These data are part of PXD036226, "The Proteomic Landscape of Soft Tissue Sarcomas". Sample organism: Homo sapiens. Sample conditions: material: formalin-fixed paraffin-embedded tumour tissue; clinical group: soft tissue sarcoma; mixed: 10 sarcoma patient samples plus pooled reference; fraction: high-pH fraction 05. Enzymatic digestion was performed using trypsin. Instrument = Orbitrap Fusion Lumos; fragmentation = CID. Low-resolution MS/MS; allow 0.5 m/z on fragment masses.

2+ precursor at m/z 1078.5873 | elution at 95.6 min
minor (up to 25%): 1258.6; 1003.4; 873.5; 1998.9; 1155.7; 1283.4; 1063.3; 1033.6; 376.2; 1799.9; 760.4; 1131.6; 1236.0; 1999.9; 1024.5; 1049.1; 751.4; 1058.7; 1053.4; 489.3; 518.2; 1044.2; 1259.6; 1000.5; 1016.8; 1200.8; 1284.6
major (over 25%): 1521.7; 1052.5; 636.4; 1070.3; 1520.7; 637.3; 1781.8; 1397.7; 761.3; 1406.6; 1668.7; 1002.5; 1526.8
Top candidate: [+229.1629]-QC[+57.0215]IELEQQFDFLK[+229.1629] (0.99)
PTMs: a TMT 6/10/11-plex tag on the N-terminus, carbamidomethylation on C2 and a TMT 6/10/11-plex tag on K13
Elemental formula: C92[13C]8H156N20[15N]2O28S
Calculated mass: 2155.1389 Da
Precursor mass error: +9.8 ppm
Backbone bonds with an ion: 9 of 12
Organism: Homo sapiens
Neutral mass: 2155.160 Da
Fragment annotation:
mz,ion
376.2,y1
489.3,y2
518.2,b2
636.4,y3
751.4,y4
760.4,b4
873.5,b5
1002.5,b6
1258.6,b8
1259.6,b8 iso1
1520.7,b10